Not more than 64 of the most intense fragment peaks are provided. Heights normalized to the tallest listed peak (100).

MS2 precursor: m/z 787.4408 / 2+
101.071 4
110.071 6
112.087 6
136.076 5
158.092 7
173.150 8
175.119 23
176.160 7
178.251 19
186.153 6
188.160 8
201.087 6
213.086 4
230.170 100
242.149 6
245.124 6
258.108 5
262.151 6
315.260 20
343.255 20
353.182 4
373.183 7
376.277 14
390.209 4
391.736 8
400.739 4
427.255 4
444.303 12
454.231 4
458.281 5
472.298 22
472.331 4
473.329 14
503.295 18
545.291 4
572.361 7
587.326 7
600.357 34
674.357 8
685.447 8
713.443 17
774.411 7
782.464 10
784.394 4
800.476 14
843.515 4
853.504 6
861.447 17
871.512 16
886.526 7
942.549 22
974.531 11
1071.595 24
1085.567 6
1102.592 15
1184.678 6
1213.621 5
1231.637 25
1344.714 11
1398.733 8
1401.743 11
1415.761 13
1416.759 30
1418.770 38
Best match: [+229.1629]-LEQLSAAELQSR (confidence 99%)
Modified residues: a TMT 6/10/11-plex tag on the N-terminus | Molecular formula: C64[13C]4H117N18[15N]O23 | Theoretical neutral mass: 1572.8674 Da | Precursor mass error: -0.2 ppm | Share of listed intensity explained: 67% | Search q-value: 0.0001 | Taxon: Homo sapiens | Precursor neutral mass: 1572.867 Da | Residues the ladder does not order: none
Explained peaks: {"imm. Q": 101.071, "imm. R-NH3": 112.087, "y1-NH3": 158.092, "y1": 175.119, "AE internal": 201.087, "intact tag": 230.170, "QL internal": 242.149, "y2-NH3": 245.124, "EQ internal": 258.108, "y2": 262.151, "a1": 315.260, "b1": 343.255, "y3-NH3": 373.183, "y3": 390.209, "a2": 444.303, "b2": 472.298, "y4": 503.295, "a3": 572.361, "b3": 600.357, "a4": 685.447, "b4": 713.443, "y7": 774.411, "b5-H2O": 782.464, "b5": 800.476, "a6": 843.515, "b6-H2O": 853.504, "y8": 861.447, "b6": 871.512, "b7": 942.549, "y9": 974.531, "b8": 1071.595, "y10-NH3": 1085.567, "y10": 1102.592, "b9": 1184.678, "y11-H2O": 1213.621, "y11": 1231.637}

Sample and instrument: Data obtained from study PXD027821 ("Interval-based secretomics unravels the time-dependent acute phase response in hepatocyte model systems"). Source species: Homo sapiens. Recorded for this sample: material: secretome (cell culture supernatant). Peptides were generated by digestion with trypsin. The instrument in this experiment was Q Exactive.